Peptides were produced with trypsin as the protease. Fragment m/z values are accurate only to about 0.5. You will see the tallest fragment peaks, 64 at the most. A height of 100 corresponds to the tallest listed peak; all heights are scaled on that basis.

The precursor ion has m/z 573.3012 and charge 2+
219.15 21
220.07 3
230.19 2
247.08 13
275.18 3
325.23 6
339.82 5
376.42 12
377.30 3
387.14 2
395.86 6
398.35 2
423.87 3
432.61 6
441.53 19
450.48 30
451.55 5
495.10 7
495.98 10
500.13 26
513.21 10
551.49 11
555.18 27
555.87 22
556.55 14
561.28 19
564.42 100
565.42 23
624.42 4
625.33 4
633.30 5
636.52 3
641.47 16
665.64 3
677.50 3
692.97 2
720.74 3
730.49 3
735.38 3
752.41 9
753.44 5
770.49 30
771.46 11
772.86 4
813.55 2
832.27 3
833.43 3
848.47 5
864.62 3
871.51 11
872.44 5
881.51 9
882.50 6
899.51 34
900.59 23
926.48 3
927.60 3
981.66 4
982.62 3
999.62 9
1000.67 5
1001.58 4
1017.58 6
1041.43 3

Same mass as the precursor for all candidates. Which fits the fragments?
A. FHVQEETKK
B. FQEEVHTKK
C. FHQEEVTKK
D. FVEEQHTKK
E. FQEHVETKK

D, sequence FVEEQHTKK.

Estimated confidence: very high
Ions assigned:
a2: 219.15
y2: 275.18
y3 or b3: 376.42
y7-H2O++: 441.53
y7++: 450.48
y8++: 500.13
prec-H2O++: 564.42
y5-NH3: 624.42
b5: 633.30
y5: 641.47
b6-H2O: 752.41
y6 or b6: 770.49
b7: 871.51
b7 iso1: 872.44
y7-H2O: 881.51
y7: 899.51
y7 iso1: 900.59
b8: 999.62
b8 iso1: 1000.67